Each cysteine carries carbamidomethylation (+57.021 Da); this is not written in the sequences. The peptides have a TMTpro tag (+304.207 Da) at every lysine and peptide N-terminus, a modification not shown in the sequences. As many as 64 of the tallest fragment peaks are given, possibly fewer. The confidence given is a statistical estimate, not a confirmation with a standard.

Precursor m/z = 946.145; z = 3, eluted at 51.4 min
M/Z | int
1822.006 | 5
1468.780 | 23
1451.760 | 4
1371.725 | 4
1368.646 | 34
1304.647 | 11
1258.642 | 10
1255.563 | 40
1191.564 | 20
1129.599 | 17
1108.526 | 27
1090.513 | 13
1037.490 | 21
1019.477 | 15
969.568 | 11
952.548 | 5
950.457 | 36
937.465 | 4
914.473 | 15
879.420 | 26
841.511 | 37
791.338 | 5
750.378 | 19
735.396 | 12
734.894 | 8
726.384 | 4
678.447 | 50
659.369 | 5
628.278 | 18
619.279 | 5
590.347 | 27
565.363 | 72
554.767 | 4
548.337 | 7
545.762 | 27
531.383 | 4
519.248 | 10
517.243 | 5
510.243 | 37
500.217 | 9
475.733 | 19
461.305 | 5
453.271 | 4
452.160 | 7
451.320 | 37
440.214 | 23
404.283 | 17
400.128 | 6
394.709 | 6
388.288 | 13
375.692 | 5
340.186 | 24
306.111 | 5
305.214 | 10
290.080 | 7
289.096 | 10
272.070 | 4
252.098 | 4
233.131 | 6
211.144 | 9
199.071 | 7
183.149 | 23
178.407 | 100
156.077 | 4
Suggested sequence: VGECEASAM(+15.99)LPLECQYLNK (99%)
Modifications: oxidation on M9
Formula: C109[13C]14H200N26[15N]4O39S3
Intensity explained: 70%
Bond coverage: 18 of 18
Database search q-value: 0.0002
Protein: Negative elongation factor A (NELFA, Q9H3P2)
Location: 128-146
Taxon: Homo sapiens
Fragment annotation:
  565.363 y2+
  678.447 y3+
  1255.563 b9+
  451.320 y1+
  841.511 y4+
  950.457 b6+
  1368.646 b10+
  1108.526 b8+
  590.347 b3+
  879.420 b5+
  340.186 int. PLE
  183.149 int. LP-CO
  1468.780 y9+
  1037.490 b7+
  1191.564 b9-CH4SO+
  750.378 b4+
  628.278 int. PLECQ
  404.283 b1+
  1129.599 y6+
  1019.477 b7-H2O+
  1090.513 b8-H2O+
  735.396 y9++ M+1
  1304.647 b10-CH4SO+
  969.568 y5+
  305.214 cleaved tag
  289.096 int. CQ
  1258.642 y7+
  500.217 int. PLEC
  211.144 int. LP
  734.894 y9++
  548.337 y2-NH3+
  452.160 int. CQY
  290.080 int. EC
  461.305 b2+
  306.111 int. SAM(+15.99)
  791.338 int. PLECQY
  952.548 y5-NH3+
  272.070 int. EC-H2O
  726.384 y9-NH3++
  1451.760 y9-NH3+
  1371.725 y8+
  453.271 int. LPLE

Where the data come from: Source organism: Homo sapiens. Protease used: trypsin. Instrument and fragmentation method: Orbitrap Fusion Lumos, HCD.